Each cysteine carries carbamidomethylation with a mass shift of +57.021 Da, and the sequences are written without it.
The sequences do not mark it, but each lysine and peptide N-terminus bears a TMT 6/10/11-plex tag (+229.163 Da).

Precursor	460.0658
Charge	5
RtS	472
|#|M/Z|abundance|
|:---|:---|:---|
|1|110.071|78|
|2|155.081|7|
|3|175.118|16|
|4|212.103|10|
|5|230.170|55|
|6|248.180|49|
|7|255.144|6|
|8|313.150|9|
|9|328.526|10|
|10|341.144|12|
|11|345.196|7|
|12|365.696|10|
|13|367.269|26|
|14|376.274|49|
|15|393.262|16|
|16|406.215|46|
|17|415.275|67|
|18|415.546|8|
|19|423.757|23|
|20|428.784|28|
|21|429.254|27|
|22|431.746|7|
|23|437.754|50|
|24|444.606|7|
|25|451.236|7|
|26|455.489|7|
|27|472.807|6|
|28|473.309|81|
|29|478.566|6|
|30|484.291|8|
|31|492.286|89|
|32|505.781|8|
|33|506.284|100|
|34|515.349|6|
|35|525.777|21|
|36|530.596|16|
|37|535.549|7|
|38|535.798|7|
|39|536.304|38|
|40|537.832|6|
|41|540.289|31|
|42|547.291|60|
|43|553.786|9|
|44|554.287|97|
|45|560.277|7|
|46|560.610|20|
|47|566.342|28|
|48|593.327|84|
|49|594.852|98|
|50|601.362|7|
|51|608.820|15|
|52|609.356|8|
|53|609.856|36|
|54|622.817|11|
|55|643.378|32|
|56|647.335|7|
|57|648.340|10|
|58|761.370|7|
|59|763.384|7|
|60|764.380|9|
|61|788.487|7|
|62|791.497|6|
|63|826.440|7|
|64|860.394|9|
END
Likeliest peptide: DDGKHPGGEPDKK [99%]
Modifications: only the fixed ones
Calculated mass: 2295.2994 Da
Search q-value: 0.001
Observed mass: 2295.293 Da
Peak annotations:
506.284,b5++
594.852,y7++
473.309,y4++
110.071,H immonium
230.170,cleaved tag
437.754,b4++
376.274,y1
643.378,y8++
566.342,y6++
429.254,y8+++
367.269,y2++
341.144,internal-PGGE
212.103,internal-PGG
451.236,b9+++
345.196,b1
537.832,y5++

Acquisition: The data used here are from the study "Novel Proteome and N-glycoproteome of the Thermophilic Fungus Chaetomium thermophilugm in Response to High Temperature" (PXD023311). Sample species: Thermochaetoides thermophila. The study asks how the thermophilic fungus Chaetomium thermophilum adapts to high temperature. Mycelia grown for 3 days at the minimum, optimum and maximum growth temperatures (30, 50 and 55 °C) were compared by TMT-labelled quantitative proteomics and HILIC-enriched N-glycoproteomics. Sample details: strain: CGMCC 3.17990; material: mycelium; medium: CCM medium; time: 3 days growth; temperature: 30, 50 and 55 °C mixed in one TMT set; fraction: 9. Enzyme used for proteolysis: trypsin. Instrument: Q Exactive Plus, HCD.